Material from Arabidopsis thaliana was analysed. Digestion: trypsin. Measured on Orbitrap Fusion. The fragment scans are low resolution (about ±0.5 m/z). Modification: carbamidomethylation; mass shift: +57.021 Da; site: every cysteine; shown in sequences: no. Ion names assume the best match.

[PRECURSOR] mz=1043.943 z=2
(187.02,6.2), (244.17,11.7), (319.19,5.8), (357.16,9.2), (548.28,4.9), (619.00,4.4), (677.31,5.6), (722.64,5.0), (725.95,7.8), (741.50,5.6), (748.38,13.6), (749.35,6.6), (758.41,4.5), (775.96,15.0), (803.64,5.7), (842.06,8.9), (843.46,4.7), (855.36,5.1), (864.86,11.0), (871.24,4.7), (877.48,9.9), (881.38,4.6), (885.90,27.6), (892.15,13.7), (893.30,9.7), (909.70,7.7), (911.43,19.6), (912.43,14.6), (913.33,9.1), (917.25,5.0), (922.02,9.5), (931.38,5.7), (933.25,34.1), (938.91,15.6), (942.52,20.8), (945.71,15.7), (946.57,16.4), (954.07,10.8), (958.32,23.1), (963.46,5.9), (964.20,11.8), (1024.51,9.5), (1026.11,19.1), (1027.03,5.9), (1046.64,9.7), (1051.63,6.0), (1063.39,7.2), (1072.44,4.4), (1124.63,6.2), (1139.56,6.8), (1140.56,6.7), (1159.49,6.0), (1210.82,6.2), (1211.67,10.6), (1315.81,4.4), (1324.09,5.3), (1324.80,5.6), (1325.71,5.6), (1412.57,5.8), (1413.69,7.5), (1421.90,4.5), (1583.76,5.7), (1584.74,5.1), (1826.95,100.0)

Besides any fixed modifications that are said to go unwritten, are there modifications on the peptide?
No, there is none to report.

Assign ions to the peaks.
- y3 +SGR, 319.19
- y5 +ND, 548.28
- y6 +E, 677.31
- y7 +A, 748.38
- y8 +Y, 911.43
- y9 +I, 1024.51
- y10 +D, 1139.56
- y12 +DA, 1325.71
- y13 +S, 1412.57
- y15 +GN, 1583.76
- b9, 877.48
- b11 +AD, 1063.39
- b3-H2O, 244.17
- b4-H2O, 357.16
- b10-NH3, 931.38
- b12-NH3, 1159.49
- y7 isotope, 749.35
- y8 isotope, 912.43
- y15 isotope, 1584.74

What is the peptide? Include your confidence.
1. SSSIEGNSDADIYAENDSGR | 99%